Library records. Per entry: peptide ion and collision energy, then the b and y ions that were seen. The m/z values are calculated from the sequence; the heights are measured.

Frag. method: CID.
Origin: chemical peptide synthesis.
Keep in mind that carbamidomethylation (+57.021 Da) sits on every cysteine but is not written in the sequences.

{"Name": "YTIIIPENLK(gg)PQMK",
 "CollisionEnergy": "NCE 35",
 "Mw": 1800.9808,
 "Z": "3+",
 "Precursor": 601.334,
 "mzs": [265.12,373.20,378.20,406.21,429.75,486.77,491.29,503.26,551.29,650.37,656.36,698.90,701.42,712.90,745.40,762.92,769.44,819.97,828.44,830.47,858.49,944.51,972.53,1198.62],
 "intensities": [18,4,4,1,4,8,13,42,4,4,37,3,2,43,13,2,100,17,4,2,3,2,8,5],
 "label": ["b2","y5^2","b3","y3","y6^2","y7^2","b4","y4","y8^2","b10^2","y10^2","b11^2","b6","y11^2","y5","b12^2","y12^2","y13^2","b13^2","b7","y6","b8","y7","y9"]}

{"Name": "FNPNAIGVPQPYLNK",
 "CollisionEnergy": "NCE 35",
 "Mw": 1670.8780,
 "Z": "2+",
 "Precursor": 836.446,
 "mzs": [261.16,374.24,544.25,634.36,657.34,714.36,813.43,859.47,958.54,1015.56,1038.54,1128.64,1199.68,1298.65,1410.77,1411.74,1525.78],
 "intensities": [1,3,7,28,23,6,46,100,10,62,14,19,4,3,4,7,1],
 "label": ["y2","y3","b5","y5","b6","b7","b8","y7","y8","y9","b10","y10","y11","b12","y13","b13","b14"]}

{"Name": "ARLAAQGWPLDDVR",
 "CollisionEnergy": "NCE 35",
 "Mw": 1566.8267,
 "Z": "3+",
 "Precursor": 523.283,
 "mzs": [274.19,306.18,334.70,357.69,412.27,427.74,450.73,476.26,479.24,483.30,504.24,532.80,543.27,590.32,611.36,614.31,617.33,647.83,668.38,670.85,697.36,714.38,854.46,957.48],
 "intensities": [5,2,2,34,2,100,5,7,3,2,6,2,1,1,6,1,5,4,10,2,2,81,16,2],
 "label": ["y2","b6^2","b7^2","y6^2","b4","b8^2","y7^2","b9^2","y8^2","b5","y4","b10^2","y9^2","b11^2","b6","y11^2","y5","b12^2","b7","y12^2","b13^2","y6","b8","y8"]}

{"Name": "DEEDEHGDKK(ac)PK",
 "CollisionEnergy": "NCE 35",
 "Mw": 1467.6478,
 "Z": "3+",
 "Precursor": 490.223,
 "mzs": [244.17,245.08,271.69,357.71,374.12,414.27,426.24,464.15,542.37,548.28,612.80,613.25,677.32,714.41,927.30],
 "intensities": [2,22,2,3,3,1,9,5,2,39,100,82,4,1,1],
 "label": ["y2","b2","y4^2","y6^2","b3","y3","y7^2","b8^2","y4","y9^2","y10^2","b10^2","y11^2","y6","b8"]}

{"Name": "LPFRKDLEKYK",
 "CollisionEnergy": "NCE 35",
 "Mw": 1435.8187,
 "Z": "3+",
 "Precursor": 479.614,
 "mzs": [211.14,310.18,321.71,340.70,379.22,398.22,435.76,462.26,500.28,564.33,567.31,613.85,642.41,645.86,662.37,680.40,757.44,795.42],
 "intensities": [2,2,4,5,19,4,73,4,1,10,4,27,2,8,100,7,4,2],
 "label": ["b2","y2","b5^2","y5^2","b6^2","y6^2","b7^2","y7^2","b8^2","b9^2","y4","y9^2","b5","b10^2","y10^2","y5","b6","y6"]}

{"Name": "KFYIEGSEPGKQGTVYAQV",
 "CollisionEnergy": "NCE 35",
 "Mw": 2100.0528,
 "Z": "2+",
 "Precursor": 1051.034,
 "mzs": [439.23,480.25,552.32,574.31,579.31,618.82,680.36,681.36,682.85,737.38,738.38,761.88,811.41,825.41,831.92,865.44,892.95,913.45,928.46,954.46,986.99,992.49,993.54,1108.53,1147.61,1236.63,1276.65,1363.69,1364.68,1420.71,1421.71,1522.75,1549.75,1621.82,1662.83,1784.89,1825.90,1855.92],
 "intensities": [3,5,6,1,2,1,1,16,3,3,4,2,6,11,13,6,19,2,33,100,22,68,7,4,96,13,6,5,10,24,11,6,12,27,4,5,3,7],
 "label": ["b3","y4","b4","y11^2","y5","b11^2","y6","b5","b12^2","y7","b6","b14^2","b15^2","b7","y16^2","y8","b16^2","y17^2","b17^2","b8","y18^2","b18^2","y9","b10","y11","b11","y12","y13","b12","y14","b13","b14","y15","b15","y16","b16","y17","b17"]}

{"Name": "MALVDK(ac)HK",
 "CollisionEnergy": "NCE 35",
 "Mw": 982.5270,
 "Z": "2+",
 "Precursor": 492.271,
 "mzs": [203.08,284.17,316.17,334.69,391.23,415.24,419.22,426.75,454.28,530.26,569.30,668.37,700.37,781.46,837.43,852.49],
 "intensities": [35,4,56,4,100,13,1,34,31,14,89,85,1,50,2,14],
 "label": ["b2","y2","b3","y5^2","y6^2","b4","b7^2","y7^2","y3","b5","y4","y5","b6","y6","b7","y7"]}

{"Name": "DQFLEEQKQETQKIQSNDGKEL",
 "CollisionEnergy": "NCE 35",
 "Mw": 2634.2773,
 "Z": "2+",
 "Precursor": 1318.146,
 "mzs": [391.16,446.26,504.25,561.29,630.33,633.29,675.33,745.38,762.36,873.46,890.42,937.47,980.98,1002.01,1003.51,1018.48,1038.01,1066.53,1095.52,1123.07,1124.03,1131.60,1146.54,1188.08,1196.60,1252.60,1259.66,1260.63,1275.59,1360.71,1376.63,1489.75,1504.69,1617.81,1632.79,1745.90,1873.96,1960.96],
 "intensities": [3,12,2,4,3,5,5,4,23,31,16,8,1,8,22,3,10,11,87,8,11,24,12,48,17,100,8,60,15,20,6,13,11,11,16,33,22,4],
 "label": ["b3","y4","b4","y5","y11^2","b5","y6","y13^2","y7","y15^2","y8","b15^2","b16^2","y17^2","y9","b8","b17^2","y18^2","b18^2","y19^2","b19^2","y10","b9","b20^2","y20^2","b21^2","y11","y21^2","b10","y12","b11","y13","b12","y14","b13","y15","y16","b16"]}

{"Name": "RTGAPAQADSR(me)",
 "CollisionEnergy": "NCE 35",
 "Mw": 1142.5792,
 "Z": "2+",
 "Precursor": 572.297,
 "mzs": [189.13,258.16,276.17,377.20,386.21,443.72,494.25,554.30,590.29,682.36,753.40,758.38,868.43,886.44,955.46,987.49],
 "intensities": [1,1,65,1,3,1,13,34,2,2,3,3,100,1,3,3],
 "label": ["y1","b2","y2","b8^2","b4","y9^2","y10^2","b6","y5","b7","b8","y7","b9","y9","b10","y10"]}

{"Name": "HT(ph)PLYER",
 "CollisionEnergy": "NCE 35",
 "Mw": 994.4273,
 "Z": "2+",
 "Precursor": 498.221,
 "mzs": [175.12,304.16,319.08,346.64,411.17,467.22,529.22,580.31,677.36,692.28,821.32,858.38],
 "intensities": [6,5,47,3,1,8,3,2,100,5,4,4],
 "label": ["y1","y2","b2","b5^2","b6^2","y3","b4","y4","y5","b5","b6","y6"]}

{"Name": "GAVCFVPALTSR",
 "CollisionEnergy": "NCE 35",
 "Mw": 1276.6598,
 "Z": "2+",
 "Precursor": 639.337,
 "mzs": [228.13,262.15,363.20,388.16,476.28,525.77,535.23,547.32,575.31,610.83,634.30,644.37,731.35,743.44,802.39,890.51,915.48,1016.52,1050.54,1103.56],
 "intensities": [7,8,29,23,9,100,72,6,73,5,2,86,4,86,6,87,31,11,34,2],
 "label": ["b3","y2","y3","b4","y4","y9^2","b5","y5","y10^2","y11^2","b6","y6","b7","y7","b8","y8","b9","b10","y9","b11"]}

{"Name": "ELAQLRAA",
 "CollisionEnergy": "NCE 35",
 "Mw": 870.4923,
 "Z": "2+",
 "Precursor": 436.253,
 "mzs": [161.09,243.13,279.67,314.17,315.19,317.19,356.21,371.73,391.73,430.28,555.31,558.34,629.37,711.41,782.45],
 "intensities": [11,10,13,5,24,65,2,2,100,76,6,20,29,8,10],
 "label": ["y2","b2","y5^2","b3","y6^2","y3","b6^2","y7^2","b7^2","y4","b5","y5","y6","b6","b7"]}

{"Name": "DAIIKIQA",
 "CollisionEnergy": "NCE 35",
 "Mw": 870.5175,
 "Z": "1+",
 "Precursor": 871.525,
 "mzs": [300.16,331.20,413.24,459.29,541.33,572.38,654.42,685.46,756.50,782.48],
 "intensities": [14,2,24,13,15,11,100,4,15,50],
 "label": ["b3","y3","b4","y4","b5","y5","b6","y6","y7","b7"]}

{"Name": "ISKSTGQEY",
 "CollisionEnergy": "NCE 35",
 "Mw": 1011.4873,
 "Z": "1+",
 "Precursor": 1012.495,
 "mzs": [311.12,329.22,416.25,439.18,496.20,517.30,574.32,597.25,684.28,702.38,812.38,831.42,899.41],
 "intensities": [2,4,17,4,3,10,13,14,37,45,78,100,40],
 "label": ["y2","b3","b4","y3","y4","b5","b6","y5","y6","b7","y7","b8","y8"]}